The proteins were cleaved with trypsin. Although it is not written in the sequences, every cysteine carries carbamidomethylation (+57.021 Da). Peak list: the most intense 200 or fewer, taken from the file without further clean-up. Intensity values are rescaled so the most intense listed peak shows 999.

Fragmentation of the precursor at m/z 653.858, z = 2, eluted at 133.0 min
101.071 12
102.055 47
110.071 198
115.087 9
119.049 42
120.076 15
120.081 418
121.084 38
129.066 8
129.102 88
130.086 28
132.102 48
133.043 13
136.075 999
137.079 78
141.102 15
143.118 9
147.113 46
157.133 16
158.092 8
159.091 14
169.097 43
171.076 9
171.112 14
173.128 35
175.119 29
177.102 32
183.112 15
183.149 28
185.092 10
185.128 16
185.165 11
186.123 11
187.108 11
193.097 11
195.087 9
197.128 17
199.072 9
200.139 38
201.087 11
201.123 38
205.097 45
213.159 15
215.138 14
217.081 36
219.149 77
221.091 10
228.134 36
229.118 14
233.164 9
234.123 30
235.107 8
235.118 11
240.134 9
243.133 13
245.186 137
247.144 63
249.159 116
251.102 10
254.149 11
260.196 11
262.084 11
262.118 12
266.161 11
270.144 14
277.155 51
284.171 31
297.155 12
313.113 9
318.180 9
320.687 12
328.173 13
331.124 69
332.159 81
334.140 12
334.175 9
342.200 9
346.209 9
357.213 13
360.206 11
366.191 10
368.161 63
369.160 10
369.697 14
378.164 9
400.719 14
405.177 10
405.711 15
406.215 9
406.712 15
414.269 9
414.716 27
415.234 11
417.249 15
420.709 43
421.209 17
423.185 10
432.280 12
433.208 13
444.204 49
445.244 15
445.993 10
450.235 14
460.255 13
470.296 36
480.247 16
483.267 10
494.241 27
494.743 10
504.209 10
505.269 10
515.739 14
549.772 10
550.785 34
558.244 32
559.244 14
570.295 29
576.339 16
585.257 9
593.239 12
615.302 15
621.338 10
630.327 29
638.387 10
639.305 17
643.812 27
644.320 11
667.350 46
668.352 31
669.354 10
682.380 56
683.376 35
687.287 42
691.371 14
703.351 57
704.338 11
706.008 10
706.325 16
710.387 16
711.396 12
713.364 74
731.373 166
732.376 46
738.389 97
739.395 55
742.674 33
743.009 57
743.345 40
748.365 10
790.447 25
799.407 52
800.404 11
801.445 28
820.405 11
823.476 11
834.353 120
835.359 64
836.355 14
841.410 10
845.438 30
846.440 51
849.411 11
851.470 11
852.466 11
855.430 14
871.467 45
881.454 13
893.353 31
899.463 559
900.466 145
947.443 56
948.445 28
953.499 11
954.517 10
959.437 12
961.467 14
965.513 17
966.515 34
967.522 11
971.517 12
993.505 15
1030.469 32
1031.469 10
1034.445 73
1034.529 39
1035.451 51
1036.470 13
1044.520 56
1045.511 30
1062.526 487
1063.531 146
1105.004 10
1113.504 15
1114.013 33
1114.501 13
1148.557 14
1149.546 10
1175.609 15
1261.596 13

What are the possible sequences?
KVELCTPAYIL
Assignment confidence: confident
Competing matches: -

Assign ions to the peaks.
{"102.055": "immonium E", "132.102": "y1", "133.043": "immonium C(cam)", "136.075": "immonium Y", "137.079": "immonium Y iso1", "141.102": "internal PA-CO", "169.097": "internal PA", "201.123": "internal VE-CO", "215.138": "internal EL-CO", "229.118": "internal VE", "235.107": "internal AY", "243.133": "internal EL", "245.186": "y2", "249.159": "internal YI-CO", "262.084": "internal CT", "270.144": "internal TPA", "277.155": "internal YI", "332.159": "internal PAY", "342.200": "internal VEL", "357.213": "b3", "366.191": "b6^2", "405.711": "b7-H2O^2", "406.215": "b7-H2O^2 iso1", "414.716": "b7^2", "433.208": "internal TPAY", "445.244": "internal PAYI", "450.235": "b8^2", "470.296": "b4", "504.209": "internal ELCT", "576.339": "y5", "630.327": "b5", "713.364": "b6-H2O", "731.373": "b6", "732.376": "b6 iso1", "871.467": "a8", "881.454": "b8-H2O", "899.463": "b8", "900.466": "b8 iso1", "1034.529": "a9", "1044.520": "b9-H2O", "1062.526": "b9", "1063.531": "b9 iso1", "1175.609": "b10"}

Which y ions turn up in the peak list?
y1, y2 and y5.